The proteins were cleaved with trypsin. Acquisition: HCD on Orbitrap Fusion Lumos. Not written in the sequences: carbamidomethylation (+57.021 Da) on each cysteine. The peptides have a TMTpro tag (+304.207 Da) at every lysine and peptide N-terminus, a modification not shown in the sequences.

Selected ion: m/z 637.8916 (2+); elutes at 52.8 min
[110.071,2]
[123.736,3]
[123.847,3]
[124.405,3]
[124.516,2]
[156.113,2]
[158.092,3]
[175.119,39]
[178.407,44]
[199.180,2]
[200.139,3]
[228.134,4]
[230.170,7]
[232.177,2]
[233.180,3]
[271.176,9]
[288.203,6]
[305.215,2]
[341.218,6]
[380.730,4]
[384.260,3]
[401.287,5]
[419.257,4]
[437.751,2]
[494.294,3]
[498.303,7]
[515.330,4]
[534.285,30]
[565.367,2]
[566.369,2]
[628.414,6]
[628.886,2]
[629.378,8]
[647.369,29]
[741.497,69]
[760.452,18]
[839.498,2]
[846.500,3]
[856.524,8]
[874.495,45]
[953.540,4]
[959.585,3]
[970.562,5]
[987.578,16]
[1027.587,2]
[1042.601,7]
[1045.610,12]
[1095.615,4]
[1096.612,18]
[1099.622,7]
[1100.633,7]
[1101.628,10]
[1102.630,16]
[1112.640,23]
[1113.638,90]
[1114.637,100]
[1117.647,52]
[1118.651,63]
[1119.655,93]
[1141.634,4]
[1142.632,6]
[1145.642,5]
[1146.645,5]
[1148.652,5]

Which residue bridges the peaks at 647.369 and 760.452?
Taking the difference yields 113.083, in agreement with leucine or isoleucine (L/I), residue mass 113.084.

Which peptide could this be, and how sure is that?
{"NDLLNIIR": 0.99}

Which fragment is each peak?
158.092 [y1-NH3] | 175.119 [y1] | 271.176 [y2-NH3] | 288.203 [y2] | 305.215 [cleaved tag] | 341.218 [int. LLN] | 384.260 [y3-NH3] | 401.287 [y3] | 419.257 [b1] | 498.303 [y4-NH3] | 515.330 [y4] | 534.285 [b2] | 628.414 [y5] | 628.886 [precursor-H2O++] | 629.378 [precursor-NH3++] | 647.369 [b3] | 741.497 [y6] | 760.452 [b4] | 839.498 [y7-NH3] | 846.500 [a5] | 856.524 [y7] | 874.495 [b5] | 959.585 [a6] | 987.578 [b6]

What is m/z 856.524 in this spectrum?
m/z 856.524 is labelled y7, which refers to the last 7 residues (DLLNIIR), charge 1+.